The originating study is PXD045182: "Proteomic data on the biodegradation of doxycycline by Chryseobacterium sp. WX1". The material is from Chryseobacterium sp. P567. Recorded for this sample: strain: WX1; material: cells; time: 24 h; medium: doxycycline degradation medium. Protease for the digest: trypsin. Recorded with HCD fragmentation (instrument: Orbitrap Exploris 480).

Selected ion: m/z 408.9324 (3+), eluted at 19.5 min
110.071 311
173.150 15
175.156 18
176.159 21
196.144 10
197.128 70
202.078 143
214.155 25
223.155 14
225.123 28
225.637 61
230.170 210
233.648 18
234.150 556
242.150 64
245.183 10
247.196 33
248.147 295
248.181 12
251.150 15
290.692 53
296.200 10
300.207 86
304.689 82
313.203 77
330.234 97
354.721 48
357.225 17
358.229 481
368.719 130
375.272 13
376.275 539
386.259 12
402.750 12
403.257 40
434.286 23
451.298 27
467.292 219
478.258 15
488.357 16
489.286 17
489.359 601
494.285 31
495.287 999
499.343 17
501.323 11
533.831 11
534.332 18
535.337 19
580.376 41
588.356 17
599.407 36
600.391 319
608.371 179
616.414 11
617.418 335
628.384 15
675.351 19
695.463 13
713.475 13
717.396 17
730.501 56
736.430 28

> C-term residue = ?
Lysine, symbol K.

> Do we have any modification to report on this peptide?
Yes. The peptide carries the following: a TMT 6/10/11-plex tag on the N-terminus and a TMT 6/10/11-plex tag on K7.

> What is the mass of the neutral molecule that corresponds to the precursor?
Taking the proton mass 1.00728 off the m/z and then multiplying by 3 gives 1223.775 Da.

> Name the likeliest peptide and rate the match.
(tmt)-HAGLQLK(tmt) (probable)

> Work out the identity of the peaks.
y1: 376.275
y2: 489.359
y2(2+): 245.183
y3: 617.418
y4: 730.501
b3: 495.287
b3(2+): 248.147
b4: 608.371
b4(2+): 304.689
b5: 736.430
b5(2+): 368.719
y3-H2O: 599.407
y3-NH3: 600.391
y4-NH3: 713.475
a3: 467.292
a4: 580.376
prec-NH3(3+): 403.257
int(LQ-CO): 214.155
int(LQ): 242.150
imm. H: 110.071
intact tag: 230.170

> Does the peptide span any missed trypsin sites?
Missed cleavages: none.

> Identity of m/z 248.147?
At m/z 248.147 the ion is b3(2+), which denotes the first 3 residues (HAG), charge 2+.